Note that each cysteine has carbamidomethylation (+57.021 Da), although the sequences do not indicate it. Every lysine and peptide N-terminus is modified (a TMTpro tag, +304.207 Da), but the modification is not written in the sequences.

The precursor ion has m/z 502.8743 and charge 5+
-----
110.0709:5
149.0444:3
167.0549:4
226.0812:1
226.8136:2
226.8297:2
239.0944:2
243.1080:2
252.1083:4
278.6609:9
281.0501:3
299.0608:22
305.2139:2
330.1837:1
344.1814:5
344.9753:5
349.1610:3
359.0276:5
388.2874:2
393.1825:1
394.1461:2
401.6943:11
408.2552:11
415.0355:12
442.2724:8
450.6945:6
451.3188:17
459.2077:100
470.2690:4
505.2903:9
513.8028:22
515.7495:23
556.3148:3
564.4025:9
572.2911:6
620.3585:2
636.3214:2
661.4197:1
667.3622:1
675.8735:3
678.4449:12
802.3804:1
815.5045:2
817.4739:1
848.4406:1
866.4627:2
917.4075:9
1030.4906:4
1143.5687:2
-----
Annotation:
- y1 +K, 451.3188
- y2 +I, 564.4025
- y3 +N, 678.4449
- y4 +H, 815.5045
- y4 2+, 408.2552
- y6 2+ +PN, 513.8028
- y8 2+ +NV, 620.3585
- b1 +H, 442.2724
- b2 +N, 556.3148
- b2 2+, 278.6609
- b3 2+ +M, 344.1814
- b4 +D, 802.3804
- b4 2+, 401.6943
- b5 +D, 917.4075
- b5 2+, 459.2077
- b6 +I, 1030.4906
- b6 2+, 515.7495
- b7 +L, 1143.5687
- b7 2+, 572.2911
- b8 2+ +Q, 636.3214
- y3-NH3, 661.4197
- y6-NH3 2+, 505.2903
- y9-NH3 2+, 675.8735
- b4-NH3 2+, 393.1825
- b5-NH3 2+, 450.6945
- internal QN, 243.1080
- internal NH, 252.1083
- internal PNH, 349.1610
- immonium H, 110.0709
- tag ion, 305.2139
Candidate: HNMDDILQNVPNHNIK [99%]
Elemental formula: C96[13C]14H178N28[15N]4O32S | Precursor mass error: -0.2 ppm | Explained intensity: 79% | Precursor neutral mass: 2509.335 Da | Order not fixed by the main ion series: N9-V10, P11-N12

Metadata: Peptides were generated by digestion with trypsin. Data were collected on Orbitrap Fusion Lumos.